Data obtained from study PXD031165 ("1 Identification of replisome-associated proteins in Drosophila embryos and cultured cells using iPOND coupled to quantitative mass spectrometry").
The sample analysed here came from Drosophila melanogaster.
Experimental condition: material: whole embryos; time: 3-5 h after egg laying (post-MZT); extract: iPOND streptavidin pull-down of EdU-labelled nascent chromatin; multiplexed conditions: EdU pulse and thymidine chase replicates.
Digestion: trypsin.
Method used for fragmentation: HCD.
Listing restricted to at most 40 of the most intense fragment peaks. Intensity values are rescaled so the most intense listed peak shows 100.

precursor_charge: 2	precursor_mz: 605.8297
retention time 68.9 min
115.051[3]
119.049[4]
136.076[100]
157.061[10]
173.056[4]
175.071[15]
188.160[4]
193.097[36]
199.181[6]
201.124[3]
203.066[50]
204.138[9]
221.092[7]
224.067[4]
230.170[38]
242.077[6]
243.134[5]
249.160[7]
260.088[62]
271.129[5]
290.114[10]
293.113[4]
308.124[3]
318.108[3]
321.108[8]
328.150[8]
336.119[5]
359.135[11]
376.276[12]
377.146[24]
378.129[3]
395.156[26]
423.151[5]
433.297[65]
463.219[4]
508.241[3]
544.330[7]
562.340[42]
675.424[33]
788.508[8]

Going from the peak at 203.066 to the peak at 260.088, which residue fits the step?
The step is 57.022; glycine (G) has residue mass 57.021 and matches it.

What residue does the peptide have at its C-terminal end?
K (lysine).

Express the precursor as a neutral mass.
1209.645 Da [(m/z − 1.00728) × 2].

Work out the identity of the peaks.
136.08 Y immonium, 173.06 internal DG, 175.07 a2, 193.10 internal GY-28, 203.07 b2, 221.09 internal GY, 230.17 tag ion, 242.08 b3-18, 243.13 internal LE, 260.09 b3, 336.12 internal DGY, 376.28 y1, 395.16 a4, 423.15 b4, 433.30 y2, 544.33 y3-18, 562.34 y3, 675.42 y4, 788.51 y5

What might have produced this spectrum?
SDGYILEGK[TMT6plex] 99%